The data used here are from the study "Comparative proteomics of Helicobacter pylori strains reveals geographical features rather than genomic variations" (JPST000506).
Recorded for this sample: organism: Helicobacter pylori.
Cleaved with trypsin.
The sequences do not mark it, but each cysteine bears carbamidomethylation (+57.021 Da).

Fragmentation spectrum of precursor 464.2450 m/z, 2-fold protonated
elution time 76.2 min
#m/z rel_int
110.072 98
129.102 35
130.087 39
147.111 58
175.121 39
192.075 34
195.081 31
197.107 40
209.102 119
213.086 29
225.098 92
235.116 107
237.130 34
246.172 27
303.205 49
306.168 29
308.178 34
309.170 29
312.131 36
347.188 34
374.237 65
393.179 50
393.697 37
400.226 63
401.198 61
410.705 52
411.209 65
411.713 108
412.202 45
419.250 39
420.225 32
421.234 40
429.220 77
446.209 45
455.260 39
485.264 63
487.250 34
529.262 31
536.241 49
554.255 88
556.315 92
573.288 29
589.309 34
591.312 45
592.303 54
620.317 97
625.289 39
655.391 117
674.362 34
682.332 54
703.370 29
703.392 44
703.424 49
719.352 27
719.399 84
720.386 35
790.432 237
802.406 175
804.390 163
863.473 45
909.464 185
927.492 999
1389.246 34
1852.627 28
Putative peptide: HSSIEAGVK, 0.99
Mods: none; Chemical formula: C39H66N12O14; Calculated monoisotopic mass: 926.4821 Da; Bonds covered: 6 of 8; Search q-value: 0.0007; Neutral mass: 926.475 Da; Residues the ladder does not order: I4-E5, G7-V8
Fragment ions: 147.11 = y1+ +K, 303.21 = y3+ +GV, 374.24 = y4+ +A, 703.39 = y7+ +SIE, 790.43 = y8+ +S, 225.10 = b2+ +HS, 312.13 = b3+ +S, 554.26 = b5+ +IE, 625.29 = b6+ +A, 129.10 = y1-H2O+, 130.09 = y1-NH3+, 485.26 = y5-H2O+, 536.24 = b5-H2O+, 197.11 = a2+, 927.49 = precursor+, 401.20 = int(SIEA), 110.07 = imm. H